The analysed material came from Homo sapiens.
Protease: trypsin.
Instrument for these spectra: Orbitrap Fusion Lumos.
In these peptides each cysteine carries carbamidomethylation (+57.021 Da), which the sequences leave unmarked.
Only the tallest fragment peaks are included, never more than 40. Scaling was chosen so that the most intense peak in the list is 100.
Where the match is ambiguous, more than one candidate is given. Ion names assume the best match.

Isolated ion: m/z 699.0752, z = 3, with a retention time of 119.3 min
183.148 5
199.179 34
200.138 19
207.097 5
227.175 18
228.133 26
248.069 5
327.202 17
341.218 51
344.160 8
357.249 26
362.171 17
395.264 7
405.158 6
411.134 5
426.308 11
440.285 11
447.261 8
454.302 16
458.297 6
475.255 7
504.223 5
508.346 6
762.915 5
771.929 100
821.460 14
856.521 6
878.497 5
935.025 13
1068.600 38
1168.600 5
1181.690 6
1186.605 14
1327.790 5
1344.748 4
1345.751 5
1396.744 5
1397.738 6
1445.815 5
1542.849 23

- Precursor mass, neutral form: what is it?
  The calculation (m/z − 1.00728) × 3 returns 2094.204 Da.

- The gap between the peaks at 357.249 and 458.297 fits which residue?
  Gap: 101.048 | Match: threonine (T) | Residue mass: 101.048

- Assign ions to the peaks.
  y13^2 at 771.929 | b3 at 341.218 | y9 at 1068.600 | a2 at 199.179 | y3 at 357.249 | LN internal at 228.133 | y13 at 1542.849 | LN-CO internal at 200.138 | b2 at 227.175 | NLV internal at 327.202 | PTY internal at 362.171 | b4 at 454.302 | y14^2 at 821.460 | y16^2 at 935.025 | y4-H2O at 440.285 | a4 at 426.308 | PTY-H2O internal at 344.160 | PTYI internal at 475.255 | y10 at 1181.690 | y4 at 458.297 | y7 at 856.521 | b13^2 at 762.915 | y11 13C at 1345.751 | y11 at 1344.748

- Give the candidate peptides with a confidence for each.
  LLNLVPTYIPDREITPLK (secure, 99%)

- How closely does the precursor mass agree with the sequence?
  A theoretical m/z of 699.0769 puts the error at -2.4 ppm.

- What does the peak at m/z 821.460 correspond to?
  That's y14^2 at m/z 821.460, in other words the last 14 residues (VPTYIPDREITPLK), charge 2+.

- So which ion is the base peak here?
  Ion: y13^2. m/z: 771.929. Corresponds to the last 13 residues (PTYIPDREITPLK), charge 2+.